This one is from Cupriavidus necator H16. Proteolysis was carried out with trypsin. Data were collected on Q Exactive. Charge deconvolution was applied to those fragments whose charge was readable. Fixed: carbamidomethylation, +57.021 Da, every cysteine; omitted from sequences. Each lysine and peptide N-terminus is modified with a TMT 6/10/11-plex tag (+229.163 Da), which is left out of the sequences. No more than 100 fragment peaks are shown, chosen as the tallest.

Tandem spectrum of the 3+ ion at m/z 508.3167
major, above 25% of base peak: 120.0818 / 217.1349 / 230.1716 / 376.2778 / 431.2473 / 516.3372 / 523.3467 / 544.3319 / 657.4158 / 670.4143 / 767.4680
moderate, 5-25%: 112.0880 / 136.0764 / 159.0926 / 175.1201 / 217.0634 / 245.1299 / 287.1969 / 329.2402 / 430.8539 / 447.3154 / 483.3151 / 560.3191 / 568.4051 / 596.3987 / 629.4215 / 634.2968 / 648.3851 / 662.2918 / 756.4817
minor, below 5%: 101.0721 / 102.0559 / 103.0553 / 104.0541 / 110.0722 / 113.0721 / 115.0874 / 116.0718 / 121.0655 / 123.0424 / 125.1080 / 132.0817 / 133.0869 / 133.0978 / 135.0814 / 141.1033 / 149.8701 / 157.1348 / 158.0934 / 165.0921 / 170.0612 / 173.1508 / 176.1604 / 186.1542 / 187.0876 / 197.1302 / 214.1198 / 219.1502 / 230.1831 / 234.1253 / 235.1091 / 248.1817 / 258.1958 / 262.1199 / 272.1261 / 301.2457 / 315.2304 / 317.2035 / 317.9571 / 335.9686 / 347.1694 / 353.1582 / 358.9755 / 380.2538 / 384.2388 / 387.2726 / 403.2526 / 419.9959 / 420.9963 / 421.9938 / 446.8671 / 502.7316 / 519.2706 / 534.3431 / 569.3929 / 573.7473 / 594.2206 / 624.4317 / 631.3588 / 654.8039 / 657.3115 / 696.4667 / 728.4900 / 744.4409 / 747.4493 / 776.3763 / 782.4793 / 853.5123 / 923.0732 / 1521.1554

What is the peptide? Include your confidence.
SNLIVPFFK (99%)

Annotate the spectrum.
immonium F = 120.0818; int(VP) = 197.1302; int(PF-CO) = 217.1349; intact tag = 230.1716; int(PF) = 245.1299; b1+ = 317.2035; y1+ = 376.2778; y4++ = 384.2388; a2+ = 403.2526; b2+ = 431.2473; a3+ = 516.3372; y2+ = 523.3467; b3+ = 544.3319; a4+ = 629.4215; b4+ = 657.4158; y3+ = 670.4143; a5+ = 728.4900; b5+ = 756.4817; y4+ = 767.4680

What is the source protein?
Phospho-N-acetylmuramoyl-pentapeptide-transferase (mraY, Q0K6M1), residues 180 to 188.